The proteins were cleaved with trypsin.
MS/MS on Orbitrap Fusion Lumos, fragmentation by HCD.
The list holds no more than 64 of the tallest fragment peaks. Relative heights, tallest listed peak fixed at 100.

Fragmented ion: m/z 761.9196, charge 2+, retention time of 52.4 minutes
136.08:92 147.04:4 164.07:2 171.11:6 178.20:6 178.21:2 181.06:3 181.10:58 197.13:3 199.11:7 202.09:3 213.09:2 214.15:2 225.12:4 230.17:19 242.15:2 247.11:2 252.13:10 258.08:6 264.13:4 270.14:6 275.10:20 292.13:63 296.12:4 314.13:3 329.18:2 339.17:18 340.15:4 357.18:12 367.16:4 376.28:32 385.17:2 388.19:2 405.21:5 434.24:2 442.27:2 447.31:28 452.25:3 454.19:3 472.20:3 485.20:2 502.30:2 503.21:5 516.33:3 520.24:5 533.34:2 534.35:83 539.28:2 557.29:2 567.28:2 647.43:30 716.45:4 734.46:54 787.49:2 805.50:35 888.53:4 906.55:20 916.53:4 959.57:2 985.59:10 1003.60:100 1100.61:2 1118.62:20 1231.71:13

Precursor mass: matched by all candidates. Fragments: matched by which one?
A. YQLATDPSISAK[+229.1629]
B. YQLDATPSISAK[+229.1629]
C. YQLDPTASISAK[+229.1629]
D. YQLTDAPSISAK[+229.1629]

C
Ion matches (b and y): 9 for A, 12 for B, 14 for C and 9 for D.

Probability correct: 0.99
Assignments: [(136.08, "imm. Y"), (171.11, "int(PT-CO)"), (181.10, "int(PT-H2O)"), (199.11, "int(PT)"), (213.09, "int(DP)"), (214.15, "int(QL-CO)"), (230.17, "cleaved tag"), (242.15, "int(QL)"), (252.13, "int(PTA-H2O)"), (264.13, "a2"), (270.14, "int(PTA)"), (275.10, "b2-NH3"), (292.13, "b2"), (296.12, "int(DPT-H2O)"), (314.13, "int(DPT)"), (357.18, "int(QLD)"), (376.28, "y1"), (385.17, "int(DPTA)"), (388.19, "b3-NH3"), (405.21, "b3"), (447.31, "y2"), (502.30, "y8^2"), (503.21, "b4-NH3"), (516.33, "y3-H2O"), (520.24, "b4"), (534.35, "y3"), (557.29, "int(PTASIS)"), (647.43, "y4"), (716.45, "y5-H2O"), (734.46, "y5"), (787.49, "y6-H2O"), (805.50, "y6"), (888.53, "y7-H2O"), (906.55, "y7"), (985.59, "y8-H2O"), (1003.60, "y8"), (1100.61, "y9-H2O"), (1118.62, "y9"), (1231.71, "y10")]